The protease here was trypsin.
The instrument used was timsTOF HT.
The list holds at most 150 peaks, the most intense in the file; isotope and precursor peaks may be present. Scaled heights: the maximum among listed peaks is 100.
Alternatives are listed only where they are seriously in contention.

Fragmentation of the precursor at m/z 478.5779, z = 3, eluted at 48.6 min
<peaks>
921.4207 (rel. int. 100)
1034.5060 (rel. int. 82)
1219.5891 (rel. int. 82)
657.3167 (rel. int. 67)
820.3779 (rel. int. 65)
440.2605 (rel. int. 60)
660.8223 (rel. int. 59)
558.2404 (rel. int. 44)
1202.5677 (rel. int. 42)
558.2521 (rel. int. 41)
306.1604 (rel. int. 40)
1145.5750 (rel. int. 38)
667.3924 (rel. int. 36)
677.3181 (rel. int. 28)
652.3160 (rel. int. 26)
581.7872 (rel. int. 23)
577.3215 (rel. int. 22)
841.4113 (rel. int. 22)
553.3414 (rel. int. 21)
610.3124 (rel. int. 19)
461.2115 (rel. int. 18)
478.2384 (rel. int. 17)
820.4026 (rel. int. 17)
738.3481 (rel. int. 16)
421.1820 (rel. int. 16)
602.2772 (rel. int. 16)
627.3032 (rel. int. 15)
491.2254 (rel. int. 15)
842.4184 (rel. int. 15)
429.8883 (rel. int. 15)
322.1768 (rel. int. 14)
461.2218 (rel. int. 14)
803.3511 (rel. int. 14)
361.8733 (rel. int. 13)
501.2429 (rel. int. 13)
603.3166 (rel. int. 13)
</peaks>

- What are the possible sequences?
  LTGQLTYVHDMR (confident, 99%)

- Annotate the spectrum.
  306.1604	y2 +MR
421.1820	y3 +D
558.2404	y4 +H
657.3167	y5 +V
820.3779	y6 +Y
921.4207	y7 +T
461.2115	y7++
1034.5060	y8 +L
581.7872	y9++ +Q
1219.5891	y10 +G
660.8223	y11++ +T
803.3511	y6-NH3
1202.5677	y10-NH3
652.3160	y11-NH3++
501.2429	TYVH internal